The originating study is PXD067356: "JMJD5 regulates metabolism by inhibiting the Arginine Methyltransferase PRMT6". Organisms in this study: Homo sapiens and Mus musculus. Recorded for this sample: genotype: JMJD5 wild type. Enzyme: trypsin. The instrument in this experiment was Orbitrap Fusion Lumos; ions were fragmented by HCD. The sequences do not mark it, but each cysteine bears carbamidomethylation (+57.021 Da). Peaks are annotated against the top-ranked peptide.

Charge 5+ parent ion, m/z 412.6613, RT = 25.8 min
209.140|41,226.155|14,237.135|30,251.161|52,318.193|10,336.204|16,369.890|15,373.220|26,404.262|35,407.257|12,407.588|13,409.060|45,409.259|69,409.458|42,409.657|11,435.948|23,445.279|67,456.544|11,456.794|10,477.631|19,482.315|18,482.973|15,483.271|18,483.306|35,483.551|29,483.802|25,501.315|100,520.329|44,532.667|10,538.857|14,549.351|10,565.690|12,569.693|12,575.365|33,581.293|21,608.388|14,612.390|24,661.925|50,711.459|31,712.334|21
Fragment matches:
209.140	a2+
226.155	int. PK
237.135	b2+
251.161	y4++
318.193	b3-H2O+
336.204	b3+
369.890	b9+++
404.262	y3+
407.588	b10+++
409.060	precursor-H2O^5
409.259	precursor-NH3^5
409.458	precursor-NH3^5 isotope
409.657	precursor-NH3^5 2nd isotope
445.279	b11+++
477.631	b12+++
483.271	b4+
483.306	y4-H2O+
501.315	y4+
520.329	b13+++
575.365	y14+++
608.388	y15+++
612.390	y5-NH3+
Proposed sequence: HVVFIAQRRILPKPTRK
Match probability: 0.99
Matched intensity: 68%
Bonds covered: 9 of 16
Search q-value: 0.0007
From protein: Small ribosomal subunit protein eS7 (RPS7, P62081)